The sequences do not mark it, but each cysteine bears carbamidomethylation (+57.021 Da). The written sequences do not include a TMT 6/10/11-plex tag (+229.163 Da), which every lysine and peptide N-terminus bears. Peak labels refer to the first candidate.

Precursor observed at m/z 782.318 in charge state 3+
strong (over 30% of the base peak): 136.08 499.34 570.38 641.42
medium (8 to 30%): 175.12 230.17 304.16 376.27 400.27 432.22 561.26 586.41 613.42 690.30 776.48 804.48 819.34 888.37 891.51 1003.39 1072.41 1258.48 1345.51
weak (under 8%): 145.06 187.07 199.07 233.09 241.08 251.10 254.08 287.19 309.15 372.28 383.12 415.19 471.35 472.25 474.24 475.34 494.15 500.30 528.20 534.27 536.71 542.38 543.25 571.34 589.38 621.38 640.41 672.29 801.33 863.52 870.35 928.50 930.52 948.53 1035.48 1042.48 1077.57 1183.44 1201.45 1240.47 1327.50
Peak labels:
y1 +R	175.12
y2 +E	304.16
y3 +Q	432.22
y4 +E	561.26
y5 +E	690.30
y6 +E	819.34
b1 +G	287.19
b2 +L	400.27
b3 +V	499.34
b4 +A	570.38
b5 +A	641.42
b6 +Y	804.48
b7 +S	891.51
b8 +G	948.53
b9 +E	1077.57
y3-NH3	415.19
y4-H2O	543.25
y5-H2O	672.29
y6-H2O	801.33
y7-H3PO4	888.37
y8-H3PO4	1003.39
b8-H2O	930.52
a2	372.28
a3	471.35
a4	542.38
a5	613.42
a6	776.48
a7	863.52
internal SG	145.06
internal GE	187.07
internal YS-H2O	233.09
internal YS	251.10
imm. Y	136.08
cleaved tag	230.17
Hits:
* GLVAAYSGES[Phospho]DS[Phospho]EEEQER - 99%
Modifications: phosphorylation on S10 and phosphorylation on S12 | Theoretical neutral mass: 2343.9348 Da | Cleavages seen: 15 of 17 | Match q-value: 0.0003 | Source protein: RNA-binding protein 10 (RBM10, P98175) | Protein positions: 727-744 | Protein's organism: Homo sapiens | Precursor neutral mass: 2343.932 Da | Residues the ladder does not order: S10-S12

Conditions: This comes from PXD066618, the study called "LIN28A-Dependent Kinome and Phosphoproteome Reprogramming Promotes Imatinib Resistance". Sample origin: Homo sapiens. For digestion, trypsin was used. Instrument: Q Exactive Plus, HCD.